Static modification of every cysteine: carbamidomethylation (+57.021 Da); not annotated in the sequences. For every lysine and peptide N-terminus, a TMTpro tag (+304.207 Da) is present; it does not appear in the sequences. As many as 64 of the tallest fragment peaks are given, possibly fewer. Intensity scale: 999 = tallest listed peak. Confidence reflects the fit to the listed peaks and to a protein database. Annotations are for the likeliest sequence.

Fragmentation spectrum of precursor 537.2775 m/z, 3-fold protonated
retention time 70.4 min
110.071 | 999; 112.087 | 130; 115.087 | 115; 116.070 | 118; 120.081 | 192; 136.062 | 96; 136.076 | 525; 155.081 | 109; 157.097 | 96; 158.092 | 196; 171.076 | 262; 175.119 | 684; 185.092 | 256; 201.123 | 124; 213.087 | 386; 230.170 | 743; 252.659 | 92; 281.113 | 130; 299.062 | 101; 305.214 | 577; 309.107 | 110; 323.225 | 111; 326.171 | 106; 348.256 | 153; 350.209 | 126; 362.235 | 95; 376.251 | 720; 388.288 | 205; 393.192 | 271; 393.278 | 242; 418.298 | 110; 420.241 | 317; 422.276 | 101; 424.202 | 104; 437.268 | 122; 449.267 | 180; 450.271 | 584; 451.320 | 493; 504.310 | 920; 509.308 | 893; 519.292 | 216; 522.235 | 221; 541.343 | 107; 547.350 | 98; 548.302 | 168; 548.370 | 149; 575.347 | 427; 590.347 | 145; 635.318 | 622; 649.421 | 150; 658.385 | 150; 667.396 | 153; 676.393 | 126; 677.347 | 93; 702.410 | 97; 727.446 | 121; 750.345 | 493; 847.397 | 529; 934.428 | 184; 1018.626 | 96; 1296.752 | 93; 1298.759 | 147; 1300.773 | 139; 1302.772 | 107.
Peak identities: 504.310 [b2] | 376.251 [b1] | 175.119 [y1] | 635.318 [y5] | 305.214 [intact tag] | 847.397 [y7] | 750.345 [y6] | 575.347 [b3] | 393.192 [y3] | 522.235 [y4] | 158.092 [y1-17] | 934.428 [y8] | 348.256 [a1] | 658.385 [b4-18] | 112.087 [immonium R-17] | 676.393 [b4] | 326.171 [int. PDL] | 424.202 [y7^2] | 547.350 [a3]
Putative peptide: AQATSPDLESMR
Match confidence: 0.99
Monoisotopic mass: 1608.8102 Da; Mass error: +0.3 ppm; Organism: Homo sapiens; Precursor neutral mass: 1608.811 Da; Order not shown by the fragments: S10-M11

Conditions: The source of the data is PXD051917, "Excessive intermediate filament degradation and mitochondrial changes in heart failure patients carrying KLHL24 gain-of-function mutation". Species: Homo sapiens. Digestion protease: trypsin. Recorded with HCD fragmentation (instrument: Orbitrap Exploris 480).